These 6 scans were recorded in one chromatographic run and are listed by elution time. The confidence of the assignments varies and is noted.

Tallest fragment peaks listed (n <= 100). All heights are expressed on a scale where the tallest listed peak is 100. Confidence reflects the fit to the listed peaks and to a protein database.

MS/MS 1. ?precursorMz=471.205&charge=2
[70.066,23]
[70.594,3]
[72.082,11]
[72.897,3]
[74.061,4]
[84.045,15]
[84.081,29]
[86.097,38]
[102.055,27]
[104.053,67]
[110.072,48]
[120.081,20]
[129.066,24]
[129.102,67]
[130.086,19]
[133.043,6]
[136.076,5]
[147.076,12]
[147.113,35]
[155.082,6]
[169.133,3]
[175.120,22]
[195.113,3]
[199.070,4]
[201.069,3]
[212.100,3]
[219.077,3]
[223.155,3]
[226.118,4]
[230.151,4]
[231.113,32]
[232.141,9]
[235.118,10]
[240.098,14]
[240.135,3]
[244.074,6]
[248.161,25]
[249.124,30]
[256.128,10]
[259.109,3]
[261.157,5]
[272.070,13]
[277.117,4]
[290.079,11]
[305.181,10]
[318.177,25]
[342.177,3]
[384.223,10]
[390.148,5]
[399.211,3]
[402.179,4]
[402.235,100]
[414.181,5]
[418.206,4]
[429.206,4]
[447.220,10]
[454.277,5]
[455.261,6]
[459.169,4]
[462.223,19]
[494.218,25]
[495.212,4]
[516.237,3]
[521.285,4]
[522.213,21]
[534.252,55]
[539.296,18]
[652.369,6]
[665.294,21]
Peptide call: EFMSQ(deam)GNK
Estimated probability: 0.99
Share of listed intensity explained: 41%
Bond coverage: 6 of 7
Protein match: Complement C1r subcomponent (C1R, P00736)
Residues the ladder does not order: E1-F2
Assignments: immonium E-H2O = 84.045 | immonium K-NH3 = 84.081 | a1 = 102.055 | immonium M = 104.053 | immonium F = 120.081 | y1-H2O = 129.102 | y1-NH3 = 130.086 | y1 = 147.113 | a2 = 249.124 | b2-H2O = 259.109 | y2 = 261.157 | b2 = 277.117 | y3 = 318.177 | b3-H2O = 390.148 | y4 = 447.220 | y5-H2O = 516.237 | y5 = 534.252 | y6 = 665.294

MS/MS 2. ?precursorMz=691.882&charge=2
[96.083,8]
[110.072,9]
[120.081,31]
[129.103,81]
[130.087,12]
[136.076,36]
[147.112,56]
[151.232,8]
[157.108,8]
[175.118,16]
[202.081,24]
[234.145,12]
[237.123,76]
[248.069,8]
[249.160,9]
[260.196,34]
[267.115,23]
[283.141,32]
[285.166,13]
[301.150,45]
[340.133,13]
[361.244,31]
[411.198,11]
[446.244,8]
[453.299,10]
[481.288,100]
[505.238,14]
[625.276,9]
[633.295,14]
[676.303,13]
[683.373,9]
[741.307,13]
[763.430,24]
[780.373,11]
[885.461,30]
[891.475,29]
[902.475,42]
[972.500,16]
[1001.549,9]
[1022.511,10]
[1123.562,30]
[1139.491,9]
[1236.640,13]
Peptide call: RQPVPGQQMTLK
Estimated probability: 0.99
Share of listed intensity explained: 57%
Bond coverage: 8 of 11
Protein match: Complement C3 (C3, P01024)
Peptide ends: one end was not made by the enzyme
Residues the ladder does not order: R1-Q2, P5-Q7
Assignments: y1-H2O = 129.103 | y1-NH3 = 130.087 | y1 = 147.112 | y2 = 260.196 | PGQ internal = 283.141 | b2 = 285.166 | y3 = 361.244 | PGQQ internal = 411.198 | b8^2 = 446.244 | b4 = 481.288 | parent-NH3^2 = 683.373 | b7 = 763.430 | y8-NH3 = 885.461 | b8 = 891.475 | y8 = 902.475 | y9 = 1001.549 | b9 = 1022.511 | b10 = 1123.562 | b11 = 1236.640

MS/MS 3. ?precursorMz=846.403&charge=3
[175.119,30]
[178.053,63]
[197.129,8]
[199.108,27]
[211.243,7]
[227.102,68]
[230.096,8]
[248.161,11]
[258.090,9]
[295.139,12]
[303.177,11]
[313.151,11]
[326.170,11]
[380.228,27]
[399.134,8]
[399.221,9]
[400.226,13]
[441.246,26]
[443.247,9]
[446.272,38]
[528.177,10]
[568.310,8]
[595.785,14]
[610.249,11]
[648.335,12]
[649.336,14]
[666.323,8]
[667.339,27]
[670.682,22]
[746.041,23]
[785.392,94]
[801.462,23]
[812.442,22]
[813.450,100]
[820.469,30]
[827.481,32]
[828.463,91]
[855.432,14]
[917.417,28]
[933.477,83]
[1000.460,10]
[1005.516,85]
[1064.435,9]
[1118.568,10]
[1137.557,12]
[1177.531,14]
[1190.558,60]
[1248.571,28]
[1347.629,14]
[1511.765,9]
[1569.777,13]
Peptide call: C(pyrocam)SAPEPSQKPPGKPC(cam)PGLAYEQR
Estimated probability: 0.40
Assignments: y1 = 175.119 | PSQ-H2O internal = 295.139 | y2 = 303.177 | PSQ internal = 313.151 | KPPG internal = 380.228 | b4 = 399.134 | PSQK internal = 441.246 | b5 = 528.177 | y10^2 = 595.785 | y5 = 666.323 | PEPSQK internal = 667.339 | y20^3 = 746.041 | y14^2 = 785.392 | y8 = 933.477 | y18^2 = 1005.516 | y20^2 = 1118.568 | y10 = 1190.558 | b13 = 1347.629 | y14 = 1569.777

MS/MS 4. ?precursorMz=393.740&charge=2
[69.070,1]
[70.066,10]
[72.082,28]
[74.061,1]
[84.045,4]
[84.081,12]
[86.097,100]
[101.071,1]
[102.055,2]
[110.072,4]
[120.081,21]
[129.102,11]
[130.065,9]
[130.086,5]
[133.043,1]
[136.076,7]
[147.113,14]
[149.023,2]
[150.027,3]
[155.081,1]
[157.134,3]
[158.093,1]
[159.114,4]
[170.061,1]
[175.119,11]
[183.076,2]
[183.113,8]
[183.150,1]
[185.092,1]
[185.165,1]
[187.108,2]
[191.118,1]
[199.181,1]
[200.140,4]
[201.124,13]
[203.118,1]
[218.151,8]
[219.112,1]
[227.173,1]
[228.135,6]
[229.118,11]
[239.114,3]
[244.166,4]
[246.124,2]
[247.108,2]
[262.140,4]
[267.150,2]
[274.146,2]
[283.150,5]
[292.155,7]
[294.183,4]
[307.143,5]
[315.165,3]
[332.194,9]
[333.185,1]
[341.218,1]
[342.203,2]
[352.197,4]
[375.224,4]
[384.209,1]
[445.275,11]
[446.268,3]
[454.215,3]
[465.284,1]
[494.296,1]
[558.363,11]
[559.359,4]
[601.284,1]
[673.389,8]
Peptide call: LN(deam)ILNAK
Estimated probability: 0.99
Share of listed intensity explained: 53%
Bond coverage: 6 of 6
Protein match: Heparin cofactor 2 (SERPIND1, P05546)
Residues the ladder does not order: none
Assignments: immonium K-NH3 = 84.081 | immonium L/I = 86.097 | y1-H2O = 129.102 | y1-NH3 = 130.086 | y1 = 147.113 | y2-H2O = 200.140 | a2 = 201.124 | y2 = 218.151 | LN internal = 228.135 | b2 = 229.118 | y3-NH3 = 315.165 | y3 = 332.194 | ILN internal = 341.218 | b3 = 342.203 | y4 = 445.275 | y5 = 558.363 | y6 = 673.389

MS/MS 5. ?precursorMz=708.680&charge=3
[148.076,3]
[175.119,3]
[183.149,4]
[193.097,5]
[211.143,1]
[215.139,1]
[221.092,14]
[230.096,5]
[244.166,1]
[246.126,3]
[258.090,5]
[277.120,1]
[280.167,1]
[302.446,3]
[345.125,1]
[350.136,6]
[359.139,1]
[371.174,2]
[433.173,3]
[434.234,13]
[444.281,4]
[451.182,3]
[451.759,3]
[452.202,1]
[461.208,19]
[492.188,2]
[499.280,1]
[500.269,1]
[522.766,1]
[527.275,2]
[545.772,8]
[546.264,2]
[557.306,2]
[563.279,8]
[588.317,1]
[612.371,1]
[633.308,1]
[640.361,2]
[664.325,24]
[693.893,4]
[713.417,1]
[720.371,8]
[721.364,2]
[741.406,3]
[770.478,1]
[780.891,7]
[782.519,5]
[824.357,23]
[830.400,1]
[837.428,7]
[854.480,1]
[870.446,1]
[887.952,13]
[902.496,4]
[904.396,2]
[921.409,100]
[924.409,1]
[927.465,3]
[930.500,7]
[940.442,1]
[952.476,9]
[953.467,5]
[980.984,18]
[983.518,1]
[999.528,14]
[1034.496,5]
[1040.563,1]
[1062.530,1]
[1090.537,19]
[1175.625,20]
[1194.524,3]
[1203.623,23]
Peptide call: YGQ(deam)TIRPIC(cam)LPC(cam)TEGTTR
Estimated probability: 0.99
Share of listed intensity explained: 82%
Bond coverage: 14 of 17
Protein match: Complement factor B (CFB, P00751)
Residues the ladder does not order: P7-I8, G15-T17
Assignments: y1 = 175.119 | PI-CO internal = 183.149 | a2 = 193.097 | PI internal = 211.143 | TI internal = 215.139 | b2 = 221.092 | PC(cam)-CO internal = 230.096 | PC(cam) internal = 258.090 | b3 = 350.136 | PC(cam)T internal = 359.139 | PIC(cam) internal = 371.174 | b4-H2O = 433.173 | y4 = 434.234 | b4 = 451.182 | y8-H2O^2 = 452.202 | y8^2 = 461.208 | RPIC(cam) internal = 527.275 | b9^2 = 545.772 | y5 = 563.279 | y6 = 664.325 | b6 = 720.371 | y13^2 = 780.891 | y7 = 824.357 | y14^2 = 837.428 | y15^2 = 887.952 | y8 = 921.409 | b8 = 930.500 | y16^2 = 952.476 | y17^2 = 980.984 | y9 = 1034.496 | b9 = 1090.537 | a10 = 1175.625 | y10 = 1194.524 | b10 = 1203.623

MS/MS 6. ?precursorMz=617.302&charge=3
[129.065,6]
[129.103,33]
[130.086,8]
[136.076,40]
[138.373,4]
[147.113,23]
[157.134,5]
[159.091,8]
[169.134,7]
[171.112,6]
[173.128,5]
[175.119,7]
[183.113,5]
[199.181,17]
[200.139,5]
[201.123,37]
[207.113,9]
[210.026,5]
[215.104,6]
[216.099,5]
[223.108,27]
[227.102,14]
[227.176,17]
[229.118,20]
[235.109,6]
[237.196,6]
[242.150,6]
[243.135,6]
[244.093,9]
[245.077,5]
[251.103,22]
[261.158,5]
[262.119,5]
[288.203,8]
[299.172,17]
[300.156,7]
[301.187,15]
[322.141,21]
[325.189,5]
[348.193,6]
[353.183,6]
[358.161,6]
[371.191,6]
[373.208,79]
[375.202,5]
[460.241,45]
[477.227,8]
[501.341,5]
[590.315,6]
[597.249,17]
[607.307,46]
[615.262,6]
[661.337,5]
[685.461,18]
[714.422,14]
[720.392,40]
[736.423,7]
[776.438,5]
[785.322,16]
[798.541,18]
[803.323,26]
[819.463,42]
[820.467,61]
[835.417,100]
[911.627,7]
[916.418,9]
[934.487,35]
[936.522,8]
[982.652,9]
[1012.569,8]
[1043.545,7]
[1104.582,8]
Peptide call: EQLQ(deam)DMGLVDLFSPEK
Estimated probability: 0.95
Share of listed intensity explained: 55%
Bond coverage: 11 of 15
Protein match: Antithrombin-III (SERPINC1, P01008)
Residues the ladder does not order: E1-L3, Q4-D5, P14-E15
Assignments: y1-H2O = 129.103 | y1-NH3 = 130.086 | y1 = 147.113 | GL internal = 171.112 | DL-CO internal = 201.123 | FS-CO internal = 207.113 | VD internal = 215.104 | PE internal = 227.102 | DL internal = 229.118 | FS internal = 235.109 | QL internal = 242.150 | LQ(deam) internal = 243.135 | Q(deam)D internal = 245.077 | LF internal = 261.158 | LFS internal = 348.193 | b3-H2O = 353.183 | LQ(deam)D internal = 358.161 | b3 = 371.191 | y3 = 373.208 | y4 = 460.241 | b5-H2O = 597.249 | y5 = 607.307 | b5 = 615.262 | y6 = 720.392 | b7-H2O = 785.322 | b7 = 803.323 | y7 = 835.417 | b8 = 916.418 | y8 = 934.487 | y10 = 1104.582

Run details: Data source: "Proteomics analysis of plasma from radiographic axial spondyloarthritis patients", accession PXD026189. Taxon: Homo sapiens. Plasma proteomics of biologic-naive axial spondyloarthritis patients before and during treatment with the TNF inhibitor adalimumab, sampled at baseline, day 3-5, week 2 and week 14. Patients were classified as responders or non-responders by ASAS20 at week 14 to find markers of treatment effect and response. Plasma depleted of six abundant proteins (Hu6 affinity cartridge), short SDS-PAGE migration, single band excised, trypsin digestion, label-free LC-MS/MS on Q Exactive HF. Sample conditions: material: depleted plasma; treatment: adalimumab; clinical group: axial spondyloarthritis, non-responder. Proteins were subjected to digestion with trypsin. MS used: Q Exactive HF.